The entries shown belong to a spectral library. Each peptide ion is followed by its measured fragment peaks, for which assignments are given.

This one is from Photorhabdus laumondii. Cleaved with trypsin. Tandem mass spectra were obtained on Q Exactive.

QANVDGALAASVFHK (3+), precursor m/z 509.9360
110.072(16) imm H
120.081(16) imm F
129.102(8) y1-H2O
130.086(6) y1-NH3
143.118(7)
147.113(14) y1
155.082(24)
157.134(10)
171.113(7)
172.108(7) a2
173.056(6)
175.119(7)
183.078(11) b2-NH3
185.129(9)
185.165(7)
186.088(7)
186.124(10)
187.144(77)
200.103(5) b2
213.160(5)
215.139(17)
216.098(5)
217.134(14)
241.155(11)
242.151(5) int. GAL
244.094(13) int. DGA
245.129(7)
266.162(8) y2-H2O
284.172(20) y2
285.134(6)
297.120(19) b3-NH3
299.172(5)
324.191(6)
344.694(7) y6++
351.167(5)
368.194(7)
380.210(6) y7++
394.210(12)
402.722(100)
431.241(15) y3
436.753(5) y8++
503.292(8)
530.308(5) y4
531.276(11)
558.297(5) y11++
561.300(22)
567.253(11) b6-H2O
568.243(6)
585.264(5) b6
617.342(26) y5
638.289(24) b7-H2O
639.279(14) b7-NH3
650.363(13)
656.299(15) b7
688.379(40) y6
707.385(36)
708.377(18)
741.399(6) y7-H2O
751.369(20) b8-H2O
759.415(46) y7
769.385(5) b8
804.437(56)
805.428(47)
872.501(13) y8
Chance of being right: 0.99

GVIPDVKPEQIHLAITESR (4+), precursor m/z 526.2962
157.097(21) b2
175.119(6) y1
183.150(4)
185.092(10) int. PD-CO
213.087(59) int. PD
225.159(6)
227.102(5) int. PE
228.171(9) int. VK
251.151(5) int. IH
262.151(31) y2
270.181(10) b3
312.155(21) int. PDV
348.855(4)
355.161(14) int. PEQ
391.194(4) y3
410.228(5)
440.250(11) int. PDVK
443.725(4)
459.003(10) y16++++
459.250(8) y16++++ 13C
463.756(16) y8++
465.254(4) y12+++
468.247(6) int. PEQI
492.241(22) y4
500.267(3)
500.771(3)
507.952(6) y13+++
508.781(14)
522.778(37)
540.976(7) y14+++
565.322(6)
575.323(4) y10-H2O++
575.820(4) y10-NH3++
577.306(3)
579.319(26) y15+++
584.331(4) y10++
605.322(30) y5
605.667(5)
611.668(92) y16+++
614.838(19)
648.849(5) y11++
649.359(9) y17+++
671.375(3)
671.880(4)
676.362(65) y6
688.865(4) y12-NH3++
697.375(100) y12++
718.388(6) int. PEQIHL
751.378(3)
761.423(27) y13++
786.425(3)
789.445(49) y7
794.407(5)
810.958(12) y14++
833.472(3)
868.468(15) y15++
902.500(3)
907.488(17)
916.996(4) y16++
926.505(29) y8
1039.589(8) y9
1132.595(3)
1167.646(4) y10
1393.745(8) y12
Chance of being right: 0.99

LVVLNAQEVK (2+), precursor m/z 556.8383
84.082(3) imm K-NH3
86.097(59) imm L/I
101.072(2) imm Q
102.056(5) imm E
120.081(9)
129.103(5) y1-H2O
130.086(3) y1-NH3
136.076(8)
147.113(7) y1
171.150(3) int. VV-CO
175.120(4)
185.165(100) a2
199.144(3) int. VV
201.124(19) int. EV-CO
213.160(72) b2
228.135(2) int. LN
229.119(13) int. EV
231.123(3)
246.182(4) y2
249.124(2)
249.161(2)
258.109(2) int. QE
267.207(2)
275.171(5)
277.118(3)
312.228(14) b3
314.147(2) int. NAQ
321.164(2)
327.204(3) int. VLN
357.214(4) y3-H2O
375.225(5) y3
390.199(2)
391.201(2)
443.189(5) int. NAQE
471.276(3)
486.258(2) y4-NH3
491.246(2)
492.251(4)
503.285(5) y4
542.260(2)
574.321(8) y5
578.298(2)
579.301(3)
604.330(2)
605.337(4)
638.320(3)
655.342(5)
671.336(2) y6-NH3
677.366(2)
678.371(2)
688.364(33) y6
725.397(2)
734.376(2)
735.381(4)
784.425(2) y7-NH3
792.456(2)
801.448(32) y7
881.444(3)
882.450(8)
883.452(16)
900.516(55) y8
999.583(5) y9
1011.486(2)
1012.498(5)
Chance of being right: 0.99

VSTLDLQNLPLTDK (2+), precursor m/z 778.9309
110.072(4)
120.081(5)
129.103(5) y1-H2O
141.102(5)
147.113(8) y1
159.113(8) a2
169.097(6) b2-H2O
169.134(3)
187.108(10) b2
187.144(16) int. TL-CO
189.087(5) int. ST
197.128(3) int. TL-H2O
201.123(4) int. LD-CO
215.139(8) int. TL
226.118(3)
229.118(6) int. LD
242.150(5) int. LQ
252.135(11)
262.118(3)
262.141(11) y2
270.145(45) b3-H2O
284.162(6)
288.155(9) b3
312.156(7) int. TLD-H2O
312.192(4) int. PLT
330.166(16) int. TLD
342.204(3) int. LDL
356.192(5) int. LQN
363.188(23) y3
373.135(3)
373.245(4)
383.229(6) b4-H2O
399.188(4)
417.198(11) int. STLD
427.220(7) int. PLTD
452.251(3)
470.261(3) int. LDLQ
476.272(5) y4
480.247(6)
498.256(7) b5-H2O
512.271(4)
516.267(9) b5
520.202(4)
530.283(4)
555.315(9) y5-H2O
573.325(100) y5
584.306(7)
611.338(3) b6-H2O
663.345(3)
676.878(4) y12-H2O++
686.411(17) y6
800.454(34) y7
899.564(3)
910.500(4) y8-H2O
911.485(17) y8-NH3
928.510(26) y8
984.535(4) b9
1041.595(23) y9
1076.537(7)
1139.601(6) y10-NH3
1156.623(47) y10
1269.706(11) y11
1370.756(7) y12
1457.793(4) y13
Chance of being right: 0.99

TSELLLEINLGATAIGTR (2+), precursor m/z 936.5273
129.103(19)
136.076(28)
147.113(17)
159.092(34)
171.113(15) int. LG
175.119(30) y1
183.149(16)
185.165(13)
197.129(28)
199.181(15) int. LL-CO
201.124(17)
211.144(20)
213.160(17)
215.139(18) int. EL-CO
216.098(24)
226.119(21)
227.103(16)
227.176(18) int. LL
229.119(14)
243.133(22) int. EL
284.125(16)
297.156(14)
300.120(27) b3-H2O
318.130(47) b3
326.171(21)
330.167(15) int. SEL
333.189(26) y3
360.193(24)
385.238(13)
413.203(15) b4-H2O
431.215(43) b4
439.254(15)
451.724(17)
512.234(13)
526.292(19) b5-H2O
530.298(21)
544.299(30) b5
618.352(14) y6
633.332(16)
639.369(17) b6-H2O
689.390(14) y7
746.416(80) y8
771.397(14)
786.420(18) b7
805.382(17)
859.507(27) y9
889.451(13)
900.442(15)
902.439(74)
918.447(14)
933.519(26)
973.547(89) y10
1031.534(15)
1033.475(29)
1086.631(73) y11
1095.626(21)
1132.572(14)
1197.615(13)
1215.670(100) y12
1229.667(23)
1235.674(16)
1236.679(17) b12-H2O
1328.758(80) y13
1441.842(25) y14
Chance of being right: 0.99

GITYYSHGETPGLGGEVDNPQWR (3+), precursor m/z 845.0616
175.119(19) y1
187.071(7) int. GE
226.118(5) int. PQ
237.124(5)
240.171(7)
244.093(13) int. GGE
254.150(6) b3-H2O
268.166(9) int. PGL
272.160(13) b3
293.658(8) y4++
325.187(7) int. PGLG
361.199(18) y2
417.213(4) b4-H2O
483.255(8)
489.258(6) y3
511.252(19) int. PGLGGE
569.284(6) y4-NH3
586.310(80) y4
610.328(4)
623.278(5) b12-H2O++
632.288(9) b12++
675.269(5)
680.324(5)
683.326(4) y5-NH3
688.829(5) b13++
700.353(72) y5
703.843(4) y13-H2O++
705.713(4)
711.712(14)
712.848(40) y13++
717.337(5) b14++
725.347(9)
798.356(4) y6-NH3
804.367(5) b7-H2O
815.380(100) y6
822.378(8) b7
826.343(5)
838.329(9)
839.389(11) p-NH3+++
879.400(6) b8
914.448(62) y7
921.376(5)
925.433(6)
939.379(10)
1008.442(27) b9
1043.490(15) y8
1065.477(10)
1081.498(5) a10
1091.480(24) b10-H2O
1100.512(37) y9
1109.491(57) b10
1140.517(8) y10-NH3
1157.535(85) y10
1182.043(6) y21++
1206.548(5) b11
1263.567(38) b12
1270.617(6) y11
1327.642(11) y12
1348.636(8)
1376.651(19) b13
1424.695(10) y13
1433.672(8) b14
1490.690(5) b15
1619.729(10) b16
Chance of being right: 0.99